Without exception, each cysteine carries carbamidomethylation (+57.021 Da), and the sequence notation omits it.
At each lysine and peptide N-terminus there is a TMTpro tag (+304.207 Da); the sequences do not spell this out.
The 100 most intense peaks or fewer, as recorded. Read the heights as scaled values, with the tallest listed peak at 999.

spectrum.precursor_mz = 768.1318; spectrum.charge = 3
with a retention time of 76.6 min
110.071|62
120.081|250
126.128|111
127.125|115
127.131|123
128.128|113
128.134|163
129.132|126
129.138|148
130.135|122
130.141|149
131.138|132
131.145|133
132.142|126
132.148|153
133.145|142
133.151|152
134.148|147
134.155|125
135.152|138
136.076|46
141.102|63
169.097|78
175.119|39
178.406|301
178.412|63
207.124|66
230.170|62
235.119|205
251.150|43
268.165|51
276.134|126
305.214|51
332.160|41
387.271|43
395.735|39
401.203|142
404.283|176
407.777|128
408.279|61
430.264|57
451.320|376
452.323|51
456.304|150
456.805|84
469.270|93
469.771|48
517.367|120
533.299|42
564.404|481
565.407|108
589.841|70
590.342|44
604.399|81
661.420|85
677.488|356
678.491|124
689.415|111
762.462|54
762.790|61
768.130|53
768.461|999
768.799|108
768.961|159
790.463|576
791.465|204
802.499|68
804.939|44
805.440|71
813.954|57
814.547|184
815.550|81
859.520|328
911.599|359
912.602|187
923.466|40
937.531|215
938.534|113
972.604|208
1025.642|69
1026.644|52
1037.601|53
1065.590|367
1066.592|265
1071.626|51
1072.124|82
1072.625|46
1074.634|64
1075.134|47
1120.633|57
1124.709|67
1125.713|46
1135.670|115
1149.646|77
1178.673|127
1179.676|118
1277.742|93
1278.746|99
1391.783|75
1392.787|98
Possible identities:
  VLSGEFQIVNPHLLK	99%
Mods: only the fixed ones
Elemental formula: C95[13C]14H178N22[15N]4O27
Precursor mass error: +1.3 ppm
Intensity explained: 70%
Cleavages seen: 14 of 14
Species: Homo sapiens
Neutral mass: 2301.374 Da
Residues the ladder does not order: none
Interpreted peaks: 790.46 [b5], 564.40 [y2], 451.32 [y1], 1065.59 [b7], 911.60 [y5], 677.49 [y3], 1066.59 [b7+i], 120.08 [imm. F], 937.53 [b6], 235.12 [internal PH], 791.47 [b5+i], 912.60 [y5+i], 814.55 [y4], 404.28 [b1], 128.13 [tag reporter], 132.15 [tag reporter], 133.15 [tag reporter], 456.30 [y5^2], 130.14 [tag reporter], 129.14 [tag reporter], 134.15 [tag reporter], 133.15 [tag reporter], 135.15 [tag reporter], 131.15 [tag reporter], 131.14 [tag reporter], 407.78 [y4^2], 1178.67 [b8], 129.13 [tag reporter], 132.14 [tag reporter], 276.13 [internal FQ], 134.16 [tag reporter], 678.49 [y3+i], 127.13 [tag reporter], 130.14 [tag reporter], 517.37 [b2], 1179.68 [b8+i], 127.13 [tag reporter], 938.53 [b6+i], 128.13 [tag reporter], 126.13 [tag reporter], 565.41 [y2+i], 1278.75 [b9+i], 1392.79 [b10+i], 1277.74 [b9], 661.42 [b4], 456.81 [y5^2+i], 815.55 [y4+i], 604.40 [b3], 1391.78 [b10], 805.44 [b12-NH3^2+i], 1025.64 [y6], 1124.71 [y7], 207.12 [internal PH-CO], 110.07 [imm. H], 762.79 [p-NH3^3+i], 408.28 [y4^2+i], 762.46 [p-NH3^3], 768.13 [p^3], 1037.60 [a7], 1026.64 [y6+i], 452.32 [y1+i], 305.21 [tag ion], 1125.71 [y7+i], 804.94 [b12-NH3^2], 251.15 [internal HL]

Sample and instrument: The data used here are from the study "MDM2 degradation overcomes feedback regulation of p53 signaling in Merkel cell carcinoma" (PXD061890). This one is from Homo sapiens. The enzyme used for digestion was trypsin. Peptides were fragmented with HCD and the spectra were recorded on Orbitrap Fusion Lumos.